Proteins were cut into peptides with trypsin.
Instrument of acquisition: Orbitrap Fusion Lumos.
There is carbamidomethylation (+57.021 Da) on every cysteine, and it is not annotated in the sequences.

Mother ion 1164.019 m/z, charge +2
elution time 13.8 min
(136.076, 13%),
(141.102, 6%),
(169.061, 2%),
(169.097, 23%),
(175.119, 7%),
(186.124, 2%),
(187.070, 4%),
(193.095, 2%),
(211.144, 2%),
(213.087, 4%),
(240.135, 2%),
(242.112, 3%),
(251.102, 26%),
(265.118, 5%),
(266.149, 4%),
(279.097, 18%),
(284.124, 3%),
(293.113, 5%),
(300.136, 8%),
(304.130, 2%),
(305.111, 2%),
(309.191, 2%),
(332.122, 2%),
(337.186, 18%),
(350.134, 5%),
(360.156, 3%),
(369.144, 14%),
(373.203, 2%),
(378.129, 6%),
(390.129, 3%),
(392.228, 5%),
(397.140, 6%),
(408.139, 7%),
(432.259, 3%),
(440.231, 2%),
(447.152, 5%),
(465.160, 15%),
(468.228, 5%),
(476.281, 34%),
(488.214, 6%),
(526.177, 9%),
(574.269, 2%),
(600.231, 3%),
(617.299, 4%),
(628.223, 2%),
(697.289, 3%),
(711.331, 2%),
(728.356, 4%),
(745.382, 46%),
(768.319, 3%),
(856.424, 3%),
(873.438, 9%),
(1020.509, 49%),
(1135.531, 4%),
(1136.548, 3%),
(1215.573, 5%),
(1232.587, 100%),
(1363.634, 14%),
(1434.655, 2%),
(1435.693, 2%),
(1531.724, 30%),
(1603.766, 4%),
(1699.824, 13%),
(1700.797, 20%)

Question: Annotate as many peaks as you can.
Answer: y1 +R 175.119, y4 +TTV 476.281, y7 +PGD 745.382, y8 +Q 873.438, y9 +F 1020.509, y10 +D 1135.531, y11 +P 1232.587, y12 +M 1363.634, y13 +A 1434.655, y14 +P 1531.724, b2 +DY 279.097, b3 +E 408.139, b4 +G 465.160, b5 +Y 628.223, y7-NH3 728.356, b3-H2O 390.129, b4-H2O 447.152, a2 251.102, a5 600.231, PA-CO internal 141.102, EG-H2O internal 169.061, PA internal 169.097, EG internal 187.070, PD internal 213.087, APA internal 240.135, YE-CO internal 265.118, PAP internal 266.149, YE internal 293.113, PAM internal 300.136, YEG-H2O internal 332.122, PAPA internal 337.186, YEG internal 350.134, PDF internal 360.156, PAPAM internal 468.228, PDFQ internal 488.214, immonium Y 136.076

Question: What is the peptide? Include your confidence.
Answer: DYEGYPAPAMPDFQPGDTTVR
Confidence: 0.99
Alternative assignments: none

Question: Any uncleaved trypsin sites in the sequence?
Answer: It has none.

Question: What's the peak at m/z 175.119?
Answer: m/z 175.119 is labelled y1, which refers to the last residue (R), charge 1+.

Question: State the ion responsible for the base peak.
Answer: The signal at m/z 1232.587 corresponds to y11, namely the last 11 residues (PDFQPGDTTVR), charge 1+.

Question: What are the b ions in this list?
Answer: b2, b3, b4 and b5.